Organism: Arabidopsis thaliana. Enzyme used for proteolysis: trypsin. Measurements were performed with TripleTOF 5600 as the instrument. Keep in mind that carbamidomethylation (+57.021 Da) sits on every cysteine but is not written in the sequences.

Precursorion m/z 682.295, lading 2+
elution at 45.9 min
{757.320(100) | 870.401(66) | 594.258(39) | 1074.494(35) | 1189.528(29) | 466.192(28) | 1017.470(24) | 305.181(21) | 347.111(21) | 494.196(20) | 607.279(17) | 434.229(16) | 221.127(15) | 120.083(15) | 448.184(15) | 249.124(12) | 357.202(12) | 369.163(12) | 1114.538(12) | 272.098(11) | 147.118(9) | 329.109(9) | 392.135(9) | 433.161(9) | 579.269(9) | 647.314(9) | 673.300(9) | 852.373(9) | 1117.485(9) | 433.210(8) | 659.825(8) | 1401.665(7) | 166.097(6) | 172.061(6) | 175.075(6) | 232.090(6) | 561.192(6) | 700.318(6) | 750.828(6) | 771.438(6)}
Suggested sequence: SSDGFLYCEGTK
Chance of being right: 99%
Lower-ranked matches: none
Modified residues: only the fixed ones | Monoisotopic mass: 1362.5762 Da | Intensity explained: 65% | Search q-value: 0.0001 | Residues whose order the peaks leave open: G10-K12
Peak assignments: 305.181 y3 | 434.229 y4 | 594.258 y5 | 757.320 y6 | 870.401 y7 | 1017.470 y8 | 1074.494 y9 | 1189.528 y10 | 175.075 b2 | 494.196 b5 | 607.279 b6 | 329.109 b4-18 | 466.192 a5 | 673.300 precursor-18^2 | 433.210 internal DGFL | 120.083 F immonium